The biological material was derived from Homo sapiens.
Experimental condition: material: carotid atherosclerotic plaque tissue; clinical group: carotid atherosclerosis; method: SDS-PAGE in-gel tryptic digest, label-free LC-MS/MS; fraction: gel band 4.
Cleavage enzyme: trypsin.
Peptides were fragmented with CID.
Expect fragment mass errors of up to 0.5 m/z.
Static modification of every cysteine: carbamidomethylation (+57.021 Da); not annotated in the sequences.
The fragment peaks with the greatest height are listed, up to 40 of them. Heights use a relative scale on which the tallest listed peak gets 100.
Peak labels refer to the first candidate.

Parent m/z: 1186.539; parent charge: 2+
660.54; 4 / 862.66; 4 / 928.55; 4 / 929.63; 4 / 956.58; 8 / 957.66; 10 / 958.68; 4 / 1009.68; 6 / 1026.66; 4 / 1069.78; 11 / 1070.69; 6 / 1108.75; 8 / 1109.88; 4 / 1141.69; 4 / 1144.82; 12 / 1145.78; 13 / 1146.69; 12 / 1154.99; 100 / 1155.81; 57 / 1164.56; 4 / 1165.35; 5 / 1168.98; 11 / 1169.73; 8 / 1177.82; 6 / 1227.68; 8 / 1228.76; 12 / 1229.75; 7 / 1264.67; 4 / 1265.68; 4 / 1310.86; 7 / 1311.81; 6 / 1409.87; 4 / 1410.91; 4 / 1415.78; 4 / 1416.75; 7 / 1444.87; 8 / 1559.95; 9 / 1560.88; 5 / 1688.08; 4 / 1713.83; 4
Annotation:
* 928.55 = b8
* 957.66 = y8
* 958.68 = y8 isotope
* 1069.78 = y19 2+
* 1070.69 = y9
* 1141.69 = y10
* 1144.82 = b10
* 1177.82 = parent-H2O 2+
* 1228.76 = y11
* 1229.75 = y11 isotope
* 1415.78 = b13
* 1444.87 = y13
* 1559.95 = y14
* 1560.88 = y14 isotope
* 1688.08 = y15
Top hit: SFSTFDKDTDSAITN(deam)CALSYK - leaning